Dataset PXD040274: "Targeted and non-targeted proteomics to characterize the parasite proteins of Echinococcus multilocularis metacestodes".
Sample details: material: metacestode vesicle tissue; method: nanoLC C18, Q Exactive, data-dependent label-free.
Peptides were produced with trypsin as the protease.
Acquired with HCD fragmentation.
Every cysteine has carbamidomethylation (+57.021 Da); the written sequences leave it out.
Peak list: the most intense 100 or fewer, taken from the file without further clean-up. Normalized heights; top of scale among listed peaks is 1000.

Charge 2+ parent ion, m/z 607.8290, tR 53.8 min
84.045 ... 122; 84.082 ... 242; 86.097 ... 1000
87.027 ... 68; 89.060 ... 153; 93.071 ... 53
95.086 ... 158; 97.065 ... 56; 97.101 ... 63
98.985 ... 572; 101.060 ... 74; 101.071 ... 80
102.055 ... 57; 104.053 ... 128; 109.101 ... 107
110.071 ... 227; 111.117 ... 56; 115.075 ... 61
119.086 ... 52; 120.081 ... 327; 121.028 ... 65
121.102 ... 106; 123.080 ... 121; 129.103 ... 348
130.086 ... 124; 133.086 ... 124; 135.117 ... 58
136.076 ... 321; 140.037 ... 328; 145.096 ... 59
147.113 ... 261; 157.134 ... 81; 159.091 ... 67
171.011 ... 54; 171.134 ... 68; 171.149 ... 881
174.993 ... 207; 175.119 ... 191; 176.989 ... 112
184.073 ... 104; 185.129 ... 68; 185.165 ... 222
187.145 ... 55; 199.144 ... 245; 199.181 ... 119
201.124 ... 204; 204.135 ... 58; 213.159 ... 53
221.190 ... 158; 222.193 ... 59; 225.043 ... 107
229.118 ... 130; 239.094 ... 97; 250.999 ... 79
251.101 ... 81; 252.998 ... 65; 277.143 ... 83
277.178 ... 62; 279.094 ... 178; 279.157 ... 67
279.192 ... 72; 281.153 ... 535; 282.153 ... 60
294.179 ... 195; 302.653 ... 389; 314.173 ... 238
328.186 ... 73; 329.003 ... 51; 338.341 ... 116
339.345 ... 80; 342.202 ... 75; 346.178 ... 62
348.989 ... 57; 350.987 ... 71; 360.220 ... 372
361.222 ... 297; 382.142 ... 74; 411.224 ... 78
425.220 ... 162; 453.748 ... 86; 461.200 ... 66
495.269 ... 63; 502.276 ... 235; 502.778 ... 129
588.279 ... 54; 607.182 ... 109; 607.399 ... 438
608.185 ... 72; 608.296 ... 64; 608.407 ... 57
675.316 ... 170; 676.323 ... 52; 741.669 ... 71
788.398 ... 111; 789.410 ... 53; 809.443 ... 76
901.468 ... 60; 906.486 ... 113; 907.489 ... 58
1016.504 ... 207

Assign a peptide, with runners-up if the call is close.
VVDLISYMFK
Estimated confidence: 99%
Competing matches: none in contention

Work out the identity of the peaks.
K-NH3 immonium (84.08) | L/I immonium (86.10) | M immonium (104.05) | F immonium (120.08) | y1-H2O (129.10) | y1-NH3 (130.09) | Y immonium (136.08) | y1 (147.11) | a2 (171.15) | b2 (199.14) | y2 (294.18) | b3 (314.17) | internal VDL (328.19) | internal DLI (342.20) | internal SYM (382.14) | y3 (425.22) | y4 (588.28) | y5 (675.32) | y5 isotope (676.32) | y6 (788.40) | y7 (901.47) | y8 (1016.50)

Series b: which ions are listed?
b2 and b3.